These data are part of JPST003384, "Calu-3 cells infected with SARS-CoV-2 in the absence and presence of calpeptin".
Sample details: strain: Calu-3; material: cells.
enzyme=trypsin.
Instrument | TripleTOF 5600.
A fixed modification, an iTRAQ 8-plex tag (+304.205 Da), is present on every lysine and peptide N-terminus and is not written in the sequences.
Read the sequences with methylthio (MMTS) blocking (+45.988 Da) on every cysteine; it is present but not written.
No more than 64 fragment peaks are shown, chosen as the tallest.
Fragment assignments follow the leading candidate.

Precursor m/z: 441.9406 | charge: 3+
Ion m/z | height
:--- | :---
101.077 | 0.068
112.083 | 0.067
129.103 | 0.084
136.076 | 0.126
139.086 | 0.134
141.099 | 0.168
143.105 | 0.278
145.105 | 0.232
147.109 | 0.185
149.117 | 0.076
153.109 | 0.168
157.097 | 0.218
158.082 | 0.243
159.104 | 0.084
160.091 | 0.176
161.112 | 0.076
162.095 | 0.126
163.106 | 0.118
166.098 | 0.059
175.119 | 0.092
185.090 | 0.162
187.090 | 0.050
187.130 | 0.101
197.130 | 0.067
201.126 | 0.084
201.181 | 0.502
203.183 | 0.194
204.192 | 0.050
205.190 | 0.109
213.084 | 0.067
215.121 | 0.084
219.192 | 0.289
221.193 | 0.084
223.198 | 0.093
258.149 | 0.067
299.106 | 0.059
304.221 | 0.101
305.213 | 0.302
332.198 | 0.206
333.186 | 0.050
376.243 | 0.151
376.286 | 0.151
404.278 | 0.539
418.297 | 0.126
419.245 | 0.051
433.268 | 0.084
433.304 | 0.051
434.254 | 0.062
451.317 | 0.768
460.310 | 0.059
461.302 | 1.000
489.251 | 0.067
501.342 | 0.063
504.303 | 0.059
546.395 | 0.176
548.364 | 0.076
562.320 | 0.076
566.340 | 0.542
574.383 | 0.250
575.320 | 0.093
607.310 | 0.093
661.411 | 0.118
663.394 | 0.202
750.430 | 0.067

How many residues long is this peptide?
It has 7 residues.

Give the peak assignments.
m/z 305.213: intact tag
m/z 332.198: y3++
m/z 376.286: a1
m/z 404.278: b1
m/z 433.304: a2
m/z 451.317: y1
m/z 461.302: b2
m/z 546.395: a3
m/z 566.340: y2
m/z 574.383: b3
m/z 661.411: b4
m/z 663.394: y3
m/z 750.430: y4

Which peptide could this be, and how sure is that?
VGISPDK (very high)

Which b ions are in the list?
b1, b2, b3 and b4.

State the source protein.
Glycine--tRNA ligase (GARS1, P41250), residues 420 to 426.

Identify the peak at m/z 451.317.
Assignment for m/z 451.317: y1, i.e. the last residue (K), charge 1+.

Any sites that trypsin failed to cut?
It has none.